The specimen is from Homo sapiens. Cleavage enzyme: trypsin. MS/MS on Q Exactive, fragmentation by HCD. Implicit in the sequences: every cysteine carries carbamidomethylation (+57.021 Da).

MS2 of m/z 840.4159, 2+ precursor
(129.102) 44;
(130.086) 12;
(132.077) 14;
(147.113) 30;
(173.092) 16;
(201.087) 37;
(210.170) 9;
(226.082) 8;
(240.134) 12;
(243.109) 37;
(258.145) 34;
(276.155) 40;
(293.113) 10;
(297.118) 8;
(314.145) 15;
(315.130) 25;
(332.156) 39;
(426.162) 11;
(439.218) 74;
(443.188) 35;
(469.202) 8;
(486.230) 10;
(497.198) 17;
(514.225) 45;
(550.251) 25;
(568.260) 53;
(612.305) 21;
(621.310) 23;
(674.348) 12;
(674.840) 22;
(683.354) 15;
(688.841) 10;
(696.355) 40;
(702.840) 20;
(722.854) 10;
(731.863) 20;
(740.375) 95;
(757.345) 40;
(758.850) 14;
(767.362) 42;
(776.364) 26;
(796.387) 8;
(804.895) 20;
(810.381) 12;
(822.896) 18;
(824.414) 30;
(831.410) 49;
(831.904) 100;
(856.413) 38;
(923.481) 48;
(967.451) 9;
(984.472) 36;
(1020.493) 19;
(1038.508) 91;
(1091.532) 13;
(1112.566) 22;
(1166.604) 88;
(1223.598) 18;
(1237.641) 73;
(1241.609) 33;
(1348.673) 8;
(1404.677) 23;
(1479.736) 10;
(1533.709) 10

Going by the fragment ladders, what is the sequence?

Precursor at m/z 840.4159 and 2+, hence neutral mass 1678.817 Da.

y ions: C-terminus first, starting mass water plus a proton (19.018):
y1 147.113: +128.095 = K
y2 276.155: +129.042 = E
y3 439.218: +163.063 = Y
y4 568.260: +129.042 = E
y5 696.355: +128.095 = K
y6 824.414: +128.059 = Q
y7 923.481: +99.067 = V
y8 1038.508: +115.027 = D
y9 1166.604: +128.096 = K
y10 1237.641: +71.037 = A
y12 1479.736: +242.095 = a gap that may be N + Q (this step gives no order)
From the last y ion up to MH+: 200.09 = a gap that may be A + E (this step gives no order)

b ladder, read from the N-terminal end, beginning with a proton (1.007):
b2 201.087: +200.080 = a gap that may be A + E (this step gives no order)
b3 315.130: +114.043 = N
b4 443.188: +128.058 = Q
b5 514.225: +71.037 = A
b7 757.345: +243.120 = a gap that may be D + K, or G + W, or R + S (this step gives no order)
b8 856.413: +99.068 = V
b9 984.472: +128.059 = Q
b10 1112.566: +128.094 = K
b11 1241.609: +129.043 = E
b12 1404.677: +163.068 = Y
b13 1533.709: +129.032 = E
Gap from the last b ion to MH+ - H2O: 128.10 = K

These steps get as far as {200.080}NQAKDVQKEYEK, leaving the gaps open.

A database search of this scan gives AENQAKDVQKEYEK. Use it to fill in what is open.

200.080: AE, 200.080 by calculation
Peptide mass: 1678.816 Da (calculated).

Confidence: high
Ion assignments:
129.102  y1-H2O
130.086  y1-NH3
147.113  y1
173.092  a2
201.087  b2
243.109  NQ internal
258.145  y2-H2O
276.155  y2
293.113  EY internal
297.118  b3-H2O
314.145  NQA internal
315.130  b3
426.162  b4-NH3
439.218  y3
443.188  b4
486.230  a5
497.198  b5-NH3
514.225  b5
550.251  y4-H2O
568.260  y4
612.305  b11-H2O++
621.310  b11++
674.348  y11-H2O++
674.840  y11-NH3++
683.354  y11++
696.355  y5
702.840  b12++
731.863  y12-NH3++
740.375  y12++
757.345  b7
758.850  b13-NH3++
767.362  b13++
796.387  y13-NH3++
804.895  y13++
824.414  y6
831.410  precursor-H2O++
831.904  precursor-NH3++
856.413  b8
923.481  y7
967.451  b9-NH3
984.472  b9
1020.493  y8-H2O
1038.508  y8
1112.566  b10
1166.604  y9
1223.598  b11-H2O
1237.641  y10
1241.609  b11
1348.673  y11-NH3
1404.677  b12
1479.736  y12
1533.709  b13